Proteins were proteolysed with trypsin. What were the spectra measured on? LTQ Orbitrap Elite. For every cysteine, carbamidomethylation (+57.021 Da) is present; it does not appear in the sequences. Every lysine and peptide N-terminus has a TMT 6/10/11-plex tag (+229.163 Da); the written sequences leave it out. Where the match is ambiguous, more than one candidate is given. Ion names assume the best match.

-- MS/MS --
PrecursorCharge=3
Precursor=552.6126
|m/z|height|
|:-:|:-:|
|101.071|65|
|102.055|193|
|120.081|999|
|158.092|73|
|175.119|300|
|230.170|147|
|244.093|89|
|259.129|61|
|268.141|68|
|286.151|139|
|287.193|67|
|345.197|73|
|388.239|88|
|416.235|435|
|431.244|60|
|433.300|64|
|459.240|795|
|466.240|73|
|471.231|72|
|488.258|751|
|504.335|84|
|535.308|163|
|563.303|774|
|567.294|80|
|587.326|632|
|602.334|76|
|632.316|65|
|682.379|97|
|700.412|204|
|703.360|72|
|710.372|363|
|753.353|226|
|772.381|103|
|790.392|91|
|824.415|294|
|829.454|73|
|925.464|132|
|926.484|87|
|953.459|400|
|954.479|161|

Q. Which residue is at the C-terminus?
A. R, that is, arginine.

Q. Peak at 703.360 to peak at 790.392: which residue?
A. The match is serine (S): gap 87.032, residue mass 87.032.

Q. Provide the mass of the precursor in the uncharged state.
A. From (m/z − 1.00728) × 3 we get 1654.816 Da.

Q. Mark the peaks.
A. 175.119 y1, 466.240 y4, 567.294 y5, 753.353 y7, 345.197 b1, 459.240 b2, 703.360 b4, 790.392 b5, 158.092 y1-NH3, 772.381 b5-H2O, 431.244 a2, 102.055 Imm-E, 120.081 Imm-F, 230.170 tag ion

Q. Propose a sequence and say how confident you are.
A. DNPFSLGETFGSR (near certain, 99%)

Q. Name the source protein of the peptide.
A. ADP-ribosylation factor GTPase-activating protein 2 (Arfgap2, Q3MID3), residues 359 to 371 (not unique: other genes encoding it, 1).